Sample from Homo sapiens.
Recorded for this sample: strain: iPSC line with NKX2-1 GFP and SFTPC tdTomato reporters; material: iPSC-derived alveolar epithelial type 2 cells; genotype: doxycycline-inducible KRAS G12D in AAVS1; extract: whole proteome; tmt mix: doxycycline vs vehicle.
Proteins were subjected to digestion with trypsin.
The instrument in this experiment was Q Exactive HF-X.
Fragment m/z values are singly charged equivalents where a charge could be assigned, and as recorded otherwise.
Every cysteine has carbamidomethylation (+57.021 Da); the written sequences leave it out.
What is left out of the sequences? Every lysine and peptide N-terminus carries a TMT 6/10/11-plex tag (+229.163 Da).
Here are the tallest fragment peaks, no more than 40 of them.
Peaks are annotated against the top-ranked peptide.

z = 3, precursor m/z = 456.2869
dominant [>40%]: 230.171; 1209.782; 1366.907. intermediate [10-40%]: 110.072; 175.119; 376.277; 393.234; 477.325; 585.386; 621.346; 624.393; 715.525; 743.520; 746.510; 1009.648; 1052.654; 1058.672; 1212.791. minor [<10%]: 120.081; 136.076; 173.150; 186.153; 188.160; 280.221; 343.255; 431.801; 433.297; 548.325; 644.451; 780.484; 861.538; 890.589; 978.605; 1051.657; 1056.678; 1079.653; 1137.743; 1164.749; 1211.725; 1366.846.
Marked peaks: 175.119 is y1 +R; 746.510 is y4 +KTI; 861.538 is y5 +D; 393.234 is b1 +Y; 621.346 is b3 +ID; 978.605 is b4 +K; 1079.653 is b5 +T; 1051.657 is a5; 1366.846 is p; 136.076 is imm. Y; 230.171 is whole tag
Leading candidate: YIDKTIR (good)
Precursor mass error: +0.2 ppm | Matched intensity: 28% | Bond coverage: 6 of 6 | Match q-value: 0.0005 | From protein: U6 snRNA-associated Sm-like protein LSm7 (LSM7, Q9UK45) | Residues: 18-24 | Protein's organism: Homo sapiens | Precursor neutral mass: 1365.839 Da | Order not fixed by the main ion series: none